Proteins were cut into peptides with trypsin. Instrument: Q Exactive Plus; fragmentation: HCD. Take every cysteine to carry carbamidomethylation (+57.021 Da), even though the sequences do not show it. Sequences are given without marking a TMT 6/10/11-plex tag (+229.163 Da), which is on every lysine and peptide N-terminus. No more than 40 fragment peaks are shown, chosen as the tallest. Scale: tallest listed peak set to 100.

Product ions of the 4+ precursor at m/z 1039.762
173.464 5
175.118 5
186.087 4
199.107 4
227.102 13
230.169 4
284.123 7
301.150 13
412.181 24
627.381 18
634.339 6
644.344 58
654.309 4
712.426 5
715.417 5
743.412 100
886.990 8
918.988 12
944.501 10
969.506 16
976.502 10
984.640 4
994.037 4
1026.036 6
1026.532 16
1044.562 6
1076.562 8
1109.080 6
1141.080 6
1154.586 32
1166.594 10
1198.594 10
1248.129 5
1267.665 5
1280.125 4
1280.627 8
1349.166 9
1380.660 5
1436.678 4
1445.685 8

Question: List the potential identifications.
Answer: GLEDVPEGQIESNYDETVDSFDEM[Oxidation]NLKPELLR - 99%

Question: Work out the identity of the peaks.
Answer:
- 175.118: y1
- 186.087: int. GQ
- 199.107: int. PE-CO
- 227.102: int. PE
- 230.169: intact tag
- 284.123: int. PEG
- 412.181: int. PEGQ
- 627.381: y5
- 644.344: b4
- 654.309: int. PEGQIE
- 715.417: a5
- 743.412: b5
- 886.990: y13-CH4SO^2
- 918.988: y13^2
- 944.501: y14-CH4SO^2
- 969.506: b7
- 976.502: y14^2
- 984.640: y6
- 994.037: y15-CH4SO^2
- 1026.036: y15^2
- 1026.532: b8
- 1044.562: y16-CH4SO^2
- 1076.562: y16^2
- 1109.080: y17-CH4SO^2
- 1141.080: y17^2
- 1154.586: b9
- 1166.594: y18-CH4SO^2
- 1198.594: y18^2
- 1248.129: y19-CH4SO^2
- 1267.665: b10
- 1280.125: y19^2
- 1280.627: y19^2 13C
- 1380.660: y21^2
- 1436.678: y22-NH3^2

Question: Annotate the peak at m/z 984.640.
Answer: mz=984.640; ion=y6; description=the last 6 residues (KPELLR), charge 1+

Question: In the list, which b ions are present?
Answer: b4, b5, b7, b8, b9 and b10.